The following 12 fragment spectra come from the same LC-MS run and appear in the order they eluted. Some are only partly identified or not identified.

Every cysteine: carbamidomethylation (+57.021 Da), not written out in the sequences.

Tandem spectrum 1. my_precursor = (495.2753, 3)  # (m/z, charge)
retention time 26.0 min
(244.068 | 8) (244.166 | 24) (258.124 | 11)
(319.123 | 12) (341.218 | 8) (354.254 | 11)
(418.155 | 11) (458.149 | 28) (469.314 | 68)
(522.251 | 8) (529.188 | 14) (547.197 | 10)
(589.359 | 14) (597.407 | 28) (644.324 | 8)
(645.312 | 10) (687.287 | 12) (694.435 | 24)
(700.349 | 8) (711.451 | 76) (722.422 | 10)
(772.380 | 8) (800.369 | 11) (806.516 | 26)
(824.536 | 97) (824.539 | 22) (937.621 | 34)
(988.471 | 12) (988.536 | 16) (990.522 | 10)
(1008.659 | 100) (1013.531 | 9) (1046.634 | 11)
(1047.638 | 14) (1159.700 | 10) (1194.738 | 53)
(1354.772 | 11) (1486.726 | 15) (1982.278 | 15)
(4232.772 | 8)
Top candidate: ECWAILNKPKPK - 0.99
Modified residues: only the fixed ones
Neutral mass: 1482.804 Da
Identified fragments:
(244.068 | 8) [?] (244.166 | 24) [y2] (258.124 | 11) [int. WA]
(319.123 | 12) [?] (341.218 | 8) [int. ILN] (354.254 | 11) [?]
(418.155 | 11) [int. CWA] (458.149 | 28) [b3-H2O] (469.314 | 68) [y4]
(522.251 | 8) [?] (529.188 | 14) [b4-H2O] (547.197 | 10) [b4]
(589.359 | 14) [y10-NH3²⁺] (597.407 | 28) [y5] (644.324 | 8) [?]
(645.312 | 10) [?] (687.287 | 12) [?] (694.435 | 24) [?]
(700.349 | 8) [?] (711.451 | 76) [y6] (722.422 | 10) [?]
(772.380 | 8) [?] (800.369 | 11) [?] (806.516 | 26) [?]
(824.536 | 97) [y7] (824.539 | 22) [?] (937.621 | 34) [y8]
(988.471 | 12) [?] (988.536 | 16) [?] (990.522 | 10) [?]
(1008.659 | 100) [y9] (1013.531 | 9) [?] (1046.634 | 11) [?]
(1047.638 | 14) [?] (1159.700 | 10) [?] (1194.738 | 53) [y10]
(1354.772 | 11) [y11] (1486.726 | 15) [?] (1982.278 | 15) [?]
(4232.772 | 8) [?]

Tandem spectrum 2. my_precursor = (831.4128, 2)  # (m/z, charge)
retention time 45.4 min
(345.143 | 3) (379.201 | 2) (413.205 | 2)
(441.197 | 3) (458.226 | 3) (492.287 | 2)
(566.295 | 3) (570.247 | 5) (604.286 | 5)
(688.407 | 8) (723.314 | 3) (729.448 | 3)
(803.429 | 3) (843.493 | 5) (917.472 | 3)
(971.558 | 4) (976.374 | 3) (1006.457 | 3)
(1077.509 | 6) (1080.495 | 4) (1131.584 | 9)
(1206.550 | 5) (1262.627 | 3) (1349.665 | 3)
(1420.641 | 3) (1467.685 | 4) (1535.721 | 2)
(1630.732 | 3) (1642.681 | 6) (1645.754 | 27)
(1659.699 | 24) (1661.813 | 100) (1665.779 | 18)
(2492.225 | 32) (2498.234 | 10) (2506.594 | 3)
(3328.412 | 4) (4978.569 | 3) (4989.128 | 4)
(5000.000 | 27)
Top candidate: KLADDISQWTNQDK - 0.60
Neutral mass: 1660.811 Da
Identified fragments:
(345.143 | 3) [?] (379.201 | 2) [?] (413.205 | 2) [?]
(441.197 | 3) [?] (458.226 | 3) [?] (492.287 | 2) [?]
(566.295 | 3) [?] (570.247 | 5) [?] (604.286 | 5) [?]
(688.407 | 8) [?] (723.314 | 3) [?] (729.448 | 3) [?]
(803.429 | 3) [?] (843.493 | 5) [?] (917.472 | 3) [?]
(971.558 | 4) [?] (976.374 | 3) [?] (1006.457 | 3) [y8]
(1077.509 | 6) [?] (1080.495 | 4) [?] (1131.584 | 9) [?]
(1206.550 | 5) [?] (1262.627 | 3) [?] (1349.665 | 3) [?]
(1420.641 | 3) [y12] (1467.685 | 4) [?] (1535.721 | 2) [?]
(1630.732 | 3) [?] (1642.681 | 6) [?] (1645.754 | 27) [?]
(1659.699 | 24) [?] (1661.813 | 100) [prec] (1665.779 | 18) [?]
(2492.225 | 32) [?] (2498.234 | 10) [?] (2506.594 | 3) [?]
(3328.412 | 4) [?] (4978.569 | 3) [?] (4989.128 | 4) [?]
(5000.000 | 27) [?]
Further peaks fit a co-eluting peptide: QTDIECNDPVLMTK, 2+, precursor 832.39. Ions: b3 345.143, y3 379.201, b4 458.226, y4 492.287, y6 688.407, y7 803.429, y8 917.472, b8 976.374, y9 1077.509, y10 1206.550

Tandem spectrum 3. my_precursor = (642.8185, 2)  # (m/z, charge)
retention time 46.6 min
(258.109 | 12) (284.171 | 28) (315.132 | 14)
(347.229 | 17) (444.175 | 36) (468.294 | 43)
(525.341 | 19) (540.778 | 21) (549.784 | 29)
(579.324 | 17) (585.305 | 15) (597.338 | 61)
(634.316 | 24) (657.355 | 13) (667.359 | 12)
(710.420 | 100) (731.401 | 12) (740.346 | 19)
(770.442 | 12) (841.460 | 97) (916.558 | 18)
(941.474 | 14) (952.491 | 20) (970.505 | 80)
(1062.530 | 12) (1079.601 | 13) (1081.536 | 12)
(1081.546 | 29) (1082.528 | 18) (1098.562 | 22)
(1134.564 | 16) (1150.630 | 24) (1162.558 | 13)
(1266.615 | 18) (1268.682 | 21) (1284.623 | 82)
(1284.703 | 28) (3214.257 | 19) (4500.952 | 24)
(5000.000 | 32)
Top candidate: DAQEMLEALHK - 0.99
Modified residues: none
Neutral mass: 1283.622 Da
Identified fragments:
(258.109 | 12) [int. QE] (284.171 | 28) [y2] (315.132 | 14) [b3]
(347.229 | 17) [?] (444.175 | 36) [b4] (468.294 | 43) [y4]
(525.341 | 19) [?] (540.778 | 21) [y9-H2O²⁺] (549.784 | 29) [y9²⁺]
(579.324 | 17) [y5-H2O] (585.305 | 15) [y10²⁺] (597.338 | 61) [y5]
(634.316 | 24) [?] (657.355 | 13) [?] (667.359 | 12) [?]
(710.420 | 100) [y6] (731.401 | 12) [?] (740.346 | 19) [?]
(770.442 | 12) [?] (841.460 | 97) [y7] (916.558 | 18) [?]
(941.474 | 14) [?] (952.491 | 20) [y8-H2O] (970.505 | 80) [y8]
(1062.530 | 12) [?] (1079.601 | 13) [?] (1081.536 | 12) [y9-NH3]
(1081.546 | 29) [?] (1082.528 | 18) [?] (1098.562 | 22) [y9]
(1134.564 | 16) [?] (1150.630 | 24) [?] (1162.558 | 13) [?]
(1266.615 | 18) [?] (1268.682 | 21) [?] (1284.623 | 82) [prec]
(1284.703 | 28) [?] (3214.257 | 19) [?] (4500.952 | 24) [?]
(5000.000 | 32) [?]

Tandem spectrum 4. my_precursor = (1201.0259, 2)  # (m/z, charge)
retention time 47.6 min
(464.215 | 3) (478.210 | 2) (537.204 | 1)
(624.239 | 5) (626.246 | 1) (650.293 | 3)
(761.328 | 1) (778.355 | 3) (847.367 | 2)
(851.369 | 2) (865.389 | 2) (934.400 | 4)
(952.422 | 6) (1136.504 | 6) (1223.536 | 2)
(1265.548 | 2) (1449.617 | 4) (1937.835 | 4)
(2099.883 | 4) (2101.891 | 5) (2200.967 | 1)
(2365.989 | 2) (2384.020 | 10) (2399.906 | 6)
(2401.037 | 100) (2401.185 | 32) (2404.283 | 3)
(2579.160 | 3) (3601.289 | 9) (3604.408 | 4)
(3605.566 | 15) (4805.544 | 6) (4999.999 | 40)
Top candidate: NSVYWQSSPESPSTNLSDCSR - 0.99
Modified residues: only the fixed ones
Neutral mass: 2400.037 Da
Identified fragments:
(464.215 | 3) [b4] (478.210 | 2) [?] (537.204 | 1) [y4]
(624.239 | 5) [y5] (626.246 | 1) [?] (650.293 | 3) [b5]
(761.328 | 1) [b6-NH3] (778.355 | 3) [b6] (847.367 | 2) [b7-H2O]
(851.369 | 2) [y7] (865.389 | 2) [b7] (934.400 | 4) [b8-H2O]
(952.422 | 6) [b8] (1136.504 | 6) [y10] (1223.536 | 2) [y11]
(1265.548 | 2) [b11] (1449.617 | 4) [b13] (1937.835 | 4) [y17]
(2099.883 | 4) [?] (2101.891 | 5) [?] (2200.967 | 1) [?]
(2365.989 | 2) [?] (2384.020 | 10) [?] (2399.906 | 6) [?]
(2401.037 | 100) [prec] (2401.185 | 32) [?] (2404.283 | 3) [?]
(2579.160 | 3) [?] (3601.289 | 9) [?] (3604.408 | 4) [?]
(3605.566 | 15) [?] (4805.544 | 6) [?] (4999.999 | 40) [?]

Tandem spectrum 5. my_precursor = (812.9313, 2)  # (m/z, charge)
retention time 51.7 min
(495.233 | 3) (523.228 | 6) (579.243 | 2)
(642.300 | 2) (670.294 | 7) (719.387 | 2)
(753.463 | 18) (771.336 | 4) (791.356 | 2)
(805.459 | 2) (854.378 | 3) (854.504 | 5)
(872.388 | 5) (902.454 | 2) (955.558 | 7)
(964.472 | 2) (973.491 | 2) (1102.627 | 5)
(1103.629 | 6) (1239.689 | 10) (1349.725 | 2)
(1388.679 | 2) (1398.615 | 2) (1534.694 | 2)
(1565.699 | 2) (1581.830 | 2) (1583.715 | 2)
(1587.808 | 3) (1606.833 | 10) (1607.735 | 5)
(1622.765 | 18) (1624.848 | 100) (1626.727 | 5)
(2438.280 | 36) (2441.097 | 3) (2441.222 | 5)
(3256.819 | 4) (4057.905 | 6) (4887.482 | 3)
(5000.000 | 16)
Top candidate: [Acetyl]-SQQHFTTPPSILAR - 0.90
Modified residues: acetylation on the N-terminus
Neutral mass: 1623.848 Da
Identified fragments:
(495.233 | 3) [a4] (523.228 | 6) [b4] (579.243 | 2) [?]
(642.300 | 2) [a5] (670.294 | 7) [b5] (719.387 | 2) [?]
(753.463 | 18) [y7] (771.336 | 4) [b6] (791.356 | 2) [?]
(805.459 | 2) [?] (854.378 | 3) [b7-H2O] (854.504 | 5) [y8]
(872.388 | 5) [b7] (902.454 | 2) [?] (955.558 | 7) [y9]
(964.472 | 2) [?] (973.491 | 2) [?] (1102.627 | 5) [y10]
(1103.629 | 6) [y10 isotope] (1239.689 | 10) [y11] (1349.725 | 2) [y12-H2O]
(1388.679 | 2) [?] (1398.615 | 2) [?] (1534.694 | 2) [?]
(1565.699 | 2) [?] (1581.830 | 2) [?] (1583.715 | 2) [?]
(1587.808 | 3) [?] (1606.833 | 10) [?] (1607.735 | 5) [?]
(1622.765 | 18) [?] (1624.848 | 100) [prec] (1626.727 | 5) [?]
(2438.280 | 36) [?] (2441.097 | 3) [?] (2441.222 | 5) [?]
(3256.819 | 4) [?] (4057.905 | 6) [?] (4887.482 | 3) [?]
(5000.000 | 16) [?]

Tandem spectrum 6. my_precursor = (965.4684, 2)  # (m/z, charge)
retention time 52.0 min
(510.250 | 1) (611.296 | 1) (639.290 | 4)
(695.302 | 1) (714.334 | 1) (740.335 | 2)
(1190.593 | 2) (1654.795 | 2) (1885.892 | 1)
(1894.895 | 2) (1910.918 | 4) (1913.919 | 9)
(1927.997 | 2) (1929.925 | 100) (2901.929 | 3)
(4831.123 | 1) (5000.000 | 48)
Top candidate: FAGPHETPYEGGVWNIR - 0.90
Modified residues: none
Neutral mass: 1928.922 Da
Identified fragments:
(510.250 | 1) [b5] (611.296 | 1) [a6] (639.290 | 4) [b6]
(695.302 | 1) [?] (714.334 | 1) [?] (740.335 | 2) [b7]
(1190.593 | 2) [y10] (1654.795 | 2) [y14] (1885.892 | 1) [?]
(1894.895 | 2) [?] (1910.918 | 4) [?] (1913.919 | 9) [?]
(1927.997 | 2) [?] (1929.925 | 100) [prec] (2901.929 | 3) [?]
(4831.123 | 1) [?] (5000.000 | 48) [?]

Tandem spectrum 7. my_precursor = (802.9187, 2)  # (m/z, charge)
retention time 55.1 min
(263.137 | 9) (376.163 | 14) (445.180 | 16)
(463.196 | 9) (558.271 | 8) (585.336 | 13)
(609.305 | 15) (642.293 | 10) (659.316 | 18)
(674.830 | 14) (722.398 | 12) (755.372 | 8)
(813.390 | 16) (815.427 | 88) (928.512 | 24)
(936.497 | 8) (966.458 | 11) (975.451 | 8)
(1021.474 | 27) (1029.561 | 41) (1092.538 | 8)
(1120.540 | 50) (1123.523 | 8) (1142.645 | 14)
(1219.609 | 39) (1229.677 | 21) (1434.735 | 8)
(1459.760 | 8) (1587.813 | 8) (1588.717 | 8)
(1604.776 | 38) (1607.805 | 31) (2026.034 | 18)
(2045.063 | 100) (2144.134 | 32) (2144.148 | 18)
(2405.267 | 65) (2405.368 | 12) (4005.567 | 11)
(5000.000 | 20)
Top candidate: NNFSLTLPNQETVK - 0.90
Modified residues: none
Neutral mass: 1603.823 Da
Identified fragments:
(263.137 | 9) [?] (376.163 | 14) [b3] (445.180 | 16) [b4-H2O]
(463.196 | 9) [b4] (558.271 | 8) [b5-H2O] (585.336 | 13) [?]
(609.305 | 15) [?] (642.293 | 10) [?] (659.316 | 18) [b6-H2O]
(674.830 | 14) [?] (722.398 | 12) [?] (755.372 | 8) [?]
(813.390 | 16) [?] (815.427 | 88) [y7] (928.512 | 24) [y8]
(936.497 | 8) [?] (966.458 | 11) [?] (975.451 | 8) [?]
(1021.474 | 27) [?] (1029.561 | 41) [y9] (1092.538 | 8) [?]
(1120.540 | 50) [?] (1123.523 | 8) [?] (1142.645 | 14) [y10]
(1219.609 | 39) [?] (1229.677 | 21) [y11] (1434.735 | 8) [?]
(1459.760 | 8) [?] (1587.813 | 8) [?] (1588.717 | 8) [?]
(1604.776 | 38) [?] (1607.805 | 31) [?] (2026.034 | 18) [?]
(2045.063 | 100) [?] (2144.134 | 32) [?] (2144.148 | 18) [?]
(2405.267 | 65) [?] (2405.368 | 12) [?] (4005.567 | 11) [?]
(5000.000 | 20) [?]

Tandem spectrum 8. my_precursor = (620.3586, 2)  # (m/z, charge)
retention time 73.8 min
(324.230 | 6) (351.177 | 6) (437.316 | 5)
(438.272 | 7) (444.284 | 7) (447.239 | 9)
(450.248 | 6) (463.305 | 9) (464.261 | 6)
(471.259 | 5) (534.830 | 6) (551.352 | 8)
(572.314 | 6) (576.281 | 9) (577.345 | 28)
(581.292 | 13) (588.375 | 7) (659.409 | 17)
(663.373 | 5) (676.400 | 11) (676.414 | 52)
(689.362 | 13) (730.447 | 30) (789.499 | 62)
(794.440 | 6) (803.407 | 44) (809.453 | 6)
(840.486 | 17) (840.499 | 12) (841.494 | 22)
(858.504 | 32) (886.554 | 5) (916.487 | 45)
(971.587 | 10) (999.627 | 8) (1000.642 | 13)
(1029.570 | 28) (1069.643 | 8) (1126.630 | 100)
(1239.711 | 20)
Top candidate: IPLINLENWK - 0.99
Modified residues: none
Neutral mass: 1238.703 Da
Identified fragments:
(324.230 | 6) [b3] (351.177 | 6) [?] (437.316 | 5) [b4]
(438.272 | 7) [int. PLIN] (444.284 | 7) [?] (447.239 | 9) [y3]
(450.248 | 6) [?] (463.305 | 9) [?] (464.261 | 6) [?]
(471.259 | 5) [?] (534.830 | 6) [?] (551.352 | 8) [b5]
(572.314 | 6) [?] (576.281 | 9) [y4] (577.345 | 28) [?]
(581.292 | 13) [?] (588.375 | 7) [?] (659.409 | 17) [?]
(663.373 | 5) [?] (676.400 | 11) [?] (676.414 | 52) [?]
(689.362 | 13) [y5] (730.447 | 30) [?] (789.499 | 62) [?]
(794.440 | 6) [?] (803.407 | 44) [y6] (809.453 | 6) [?]
(840.486 | 17) [?] (840.499 | 12) [?] (841.494 | 22) [?]
(858.504 | 32) [?] (886.554 | 5) [?] (916.487 | 45) [y7]
(971.587 | 10) [?] (999.627 | 8) [?] (1000.642 | 13) [?]
(1029.570 | 28) [y8] (1069.643 | 8) [?] (1126.630 | 100) [y9]
(1239.711 | 20) [prec]
Further peaks fit a co-eluting peptide: LIVHNVLPIQAATNILK, 3+, precursor 619.72. Ions: b4 463.305, b5 577.345, y5 588.375, y6 659.409, b6 676.414, y7 730.447, b7 789.499, y8 858.504, b8 886.554, y9 971.587

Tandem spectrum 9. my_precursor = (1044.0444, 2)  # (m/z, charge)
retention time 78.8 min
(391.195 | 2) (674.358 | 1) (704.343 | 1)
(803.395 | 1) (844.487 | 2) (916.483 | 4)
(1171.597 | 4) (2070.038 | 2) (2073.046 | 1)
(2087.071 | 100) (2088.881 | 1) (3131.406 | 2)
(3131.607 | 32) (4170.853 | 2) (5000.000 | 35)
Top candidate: KLDVSMEIPDEIDLNSLR - 0.40; alternatively KIDVSMEIPDEIDLNSLR - 0.20
Neutral mass: 2086.074 Da
Identified fragments for the first candidate:
(391.195 | 2) [?] (674.358 | 1) [b6] (704.343 | 1) [?]
(803.395 | 1) [b7] (844.487 | 2) [?] (916.483 | 4) [b8]
(1171.597 | 4) [y10] (2070.038 | 2) [?] (2073.046 | 1) [?]
(2087.071 | 100) [prec] (2088.881 | 1) [?] (3131.406 | 2) [?]
(3131.607 | 32) [?] (4170.853 | 2) [?] (5000.000 | 35) [?]

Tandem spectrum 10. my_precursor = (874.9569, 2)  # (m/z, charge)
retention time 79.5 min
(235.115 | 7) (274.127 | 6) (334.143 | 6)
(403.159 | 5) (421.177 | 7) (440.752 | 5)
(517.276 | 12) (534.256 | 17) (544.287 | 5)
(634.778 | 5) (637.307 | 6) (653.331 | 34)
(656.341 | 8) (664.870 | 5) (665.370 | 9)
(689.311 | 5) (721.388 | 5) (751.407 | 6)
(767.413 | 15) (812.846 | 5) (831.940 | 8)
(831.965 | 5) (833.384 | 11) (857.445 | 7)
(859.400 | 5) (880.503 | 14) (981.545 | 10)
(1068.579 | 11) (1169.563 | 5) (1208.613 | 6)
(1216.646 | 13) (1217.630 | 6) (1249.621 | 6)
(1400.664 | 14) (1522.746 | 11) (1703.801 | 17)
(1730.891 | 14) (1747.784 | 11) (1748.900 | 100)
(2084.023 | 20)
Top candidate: SFGEIFSTLLHNANAK - 0.90
Modified residues: none
Neutral mass: 1747.899 Da
Identified fragments:
(235.115 | 7) [?] (274.127 | 6) [?] (334.143 | 6) [?]
(403.159 | 5) [b4-H2O] (421.177 | 7) [b4] (440.752 | 5) [y8²⁺]
(517.276 | 12) [y5] (534.256 | 17) [b5] (544.287 | 5) [?]
(634.778 | 5) [?] (637.307 | 6) [y6-NH3] (653.331 | 34) [?]
(656.341 | 8) [?] (664.870 | 5) [y12²⁺] (665.370 | 9) [?]
(689.311 | 5) [?] (721.388 | 5) [?] (751.407 | 6) [?]
(767.413 | 15) [y7] (812.846 | 5) [?] (831.940 | 8) [?]
(831.965 | 5) [?] (833.384 | 11) [?] (857.445 | 7) [?]
(859.400 | 5) [?] (880.503 | 14) [y8] (981.545 | 10) [y9]
(1068.579 | 11) [y10] (1169.563 | 5) [?] (1208.613 | 6) [?]
(1216.646 | 13) [?] (1217.630 | 6) [?] (1249.621 | 6) [?]
(1400.664 | 14) [b13-NH3] (1522.746 | 11) [?] (1703.801 | 17) [?]
(1730.891 | 14) [?] (1747.784 | 11) [?] (1748.900 | 100) [prec]
(2084.023 | 20) [?]

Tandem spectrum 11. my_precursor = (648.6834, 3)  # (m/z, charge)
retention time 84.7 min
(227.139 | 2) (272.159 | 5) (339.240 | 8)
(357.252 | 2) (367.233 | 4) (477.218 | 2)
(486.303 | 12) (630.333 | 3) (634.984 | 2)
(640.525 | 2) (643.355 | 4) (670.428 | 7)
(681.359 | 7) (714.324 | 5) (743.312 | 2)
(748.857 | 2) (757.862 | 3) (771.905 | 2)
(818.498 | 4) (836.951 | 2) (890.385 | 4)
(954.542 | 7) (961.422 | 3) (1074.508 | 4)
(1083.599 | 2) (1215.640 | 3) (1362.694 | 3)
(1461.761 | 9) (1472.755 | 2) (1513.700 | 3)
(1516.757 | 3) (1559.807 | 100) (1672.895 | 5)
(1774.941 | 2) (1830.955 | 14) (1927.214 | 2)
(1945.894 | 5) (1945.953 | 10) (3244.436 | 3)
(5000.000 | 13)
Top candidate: LGTLPTFMEHFAIPITR - 0.99
Modified residues: none
Neutral mass: 1943.028 Da
Identified fragments:
(227.139 | 2) [?] (272.159 | 5) [b3] (339.240 | 8) [?]
(357.252 | 2) [?] (367.233 | 4) [b4-H2O] (477.218 | 2) [int. PTFM]
(486.303 | 12) [y4] (630.333 | 3) [?] (634.984 | 2) [?]
(640.525 | 2) [?] (643.355 | 4) [?] (670.428 | 7) [y6]
(681.359 | 7) [y11²⁺] (714.324 | 5) [?] (743.312 | 2) [?]
(748.857 | 2) [?] (757.862 | 3) [?] (771.905 | 2) [?]
(818.498 | 4) [?] (836.951 | 2) [y14²⁺] (890.385 | 4) [?]
(954.542 | 7) [?] (961.422 | 3) [?] (1074.508 | 4) [?]
(1083.599 | 2) [y9] (1215.640 | 3) [?] (1362.694 | 3) [?]
(1461.761 | 9) [?] (1472.755 | 2) [?] (1513.700 | 3) [?]
(1516.757 | 3) [?] (1559.807 | 100) [y13] (1672.895 | 5) [y14]
(1774.941 | 2) [?] (1830.955 | 14) [y16] (1927.214 | 2) [?]
(1945.894 | 5) [?] (1945.953 | 10) [?] (3244.436 | 3) [?]
(5000.000 | 13) [?]

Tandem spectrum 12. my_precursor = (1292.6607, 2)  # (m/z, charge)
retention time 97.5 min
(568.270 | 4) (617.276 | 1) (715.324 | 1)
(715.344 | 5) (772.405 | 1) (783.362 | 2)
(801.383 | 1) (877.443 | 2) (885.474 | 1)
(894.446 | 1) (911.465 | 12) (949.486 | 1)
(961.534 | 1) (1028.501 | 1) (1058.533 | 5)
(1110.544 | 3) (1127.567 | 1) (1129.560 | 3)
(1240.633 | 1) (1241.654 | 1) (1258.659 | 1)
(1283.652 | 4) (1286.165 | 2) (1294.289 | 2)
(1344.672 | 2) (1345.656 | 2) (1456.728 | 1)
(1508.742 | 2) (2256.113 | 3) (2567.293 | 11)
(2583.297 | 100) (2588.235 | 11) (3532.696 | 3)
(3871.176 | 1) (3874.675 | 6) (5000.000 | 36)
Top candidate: QSNIQQTIDVLSQAFPVFETYR - 0.90
Modified residues: none
Neutral mass: 2583.307 Da
Identified fragments:
(568.270 | 4) [y4] (617.276 | 1) [?] (715.324 | 1) [?]
(715.344 | 5) [y5] (772.405 | 1) [?] (783.362 | 2) [b7-NH3]
(801.383 | 1) [?] (877.443 | 2) [?] (885.474 | 1) [?]
(894.446 | 1) [y7-NH3] (911.465 | 12) [y7] (949.486 | 1) [?]
(961.534 | 1) [?] (1028.501 | 1) [b9] (1058.533 | 5) [y8]
(1110.544 | 3) [b10-NH3] (1127.567 | 1) [b10] (1129.560 | 3) [y9]
(1240.633 | 1) [b11] (1241.654 | 1) [?] (1258.659 | 1) [?]
(1283.652 | 4) [prec-H2O²⁺] (1286.165 | 2) [?] (1294.289 | 2) [?]
(1344.672 | 2) [y11] (1345.656 | 2) [?] (1456.728 | 1) [?]
(1508.742 | 2) [b14-H2O] (2256.113 | 3) [?] (2567.293 | 11) [?]
(2583.297 | 100) [?] (2588.235 | 11) [?] (3532.696 | 3) [?]
(3871.176 | 1) [?] (3874.675 | 6) [?] (5000.000 | 36) [?]

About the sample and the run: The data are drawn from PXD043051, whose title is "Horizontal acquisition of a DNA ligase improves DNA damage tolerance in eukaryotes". The sample was prepared from Adineta vaga. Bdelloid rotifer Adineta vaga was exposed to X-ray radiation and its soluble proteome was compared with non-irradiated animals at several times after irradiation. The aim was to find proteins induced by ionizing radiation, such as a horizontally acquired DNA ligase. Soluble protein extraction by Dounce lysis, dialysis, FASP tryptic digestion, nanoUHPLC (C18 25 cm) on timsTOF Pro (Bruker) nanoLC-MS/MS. Conditions of this sample: material: whole animal soluble protein extract. Digestion protease: trypsin. The experiment used timsTOF Pro as its mass spectrometer.